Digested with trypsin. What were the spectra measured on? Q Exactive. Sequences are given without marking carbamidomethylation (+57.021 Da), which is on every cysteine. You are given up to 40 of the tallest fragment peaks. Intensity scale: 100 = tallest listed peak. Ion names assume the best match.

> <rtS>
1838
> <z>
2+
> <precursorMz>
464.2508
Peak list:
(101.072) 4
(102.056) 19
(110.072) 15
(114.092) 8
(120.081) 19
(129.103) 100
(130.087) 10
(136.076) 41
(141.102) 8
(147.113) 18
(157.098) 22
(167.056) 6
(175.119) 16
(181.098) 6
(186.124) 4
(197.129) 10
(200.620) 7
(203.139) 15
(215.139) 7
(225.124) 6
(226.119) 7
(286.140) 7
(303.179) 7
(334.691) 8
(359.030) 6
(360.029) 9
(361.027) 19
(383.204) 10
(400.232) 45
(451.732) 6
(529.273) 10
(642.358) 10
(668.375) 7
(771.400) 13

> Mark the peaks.
y1 175.119; y3 303.179; y4 400.232; y4++ 200.620; y5 529.273; y6 642.358; y7 771.400; b2 157.098; b3 286.140; y4-NH3 383.204; a2 129.103; int. PGA 226.119; imm(E) 102.056

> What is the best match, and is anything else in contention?
GVELEPGAR
Conf.: 0.99

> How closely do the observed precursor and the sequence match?
The calculated value is m/z 464.2483, and the resulting error is +5.3 ppm.

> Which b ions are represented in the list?
b2 and b3.

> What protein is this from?
Collagen alpha-1(XVIII) chain (COL18A1, F6XNR9), residues 618 to 626.

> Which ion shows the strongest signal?
m/z 129.103 = a2; the first 2 residues (GV), charge 1+, minus CO.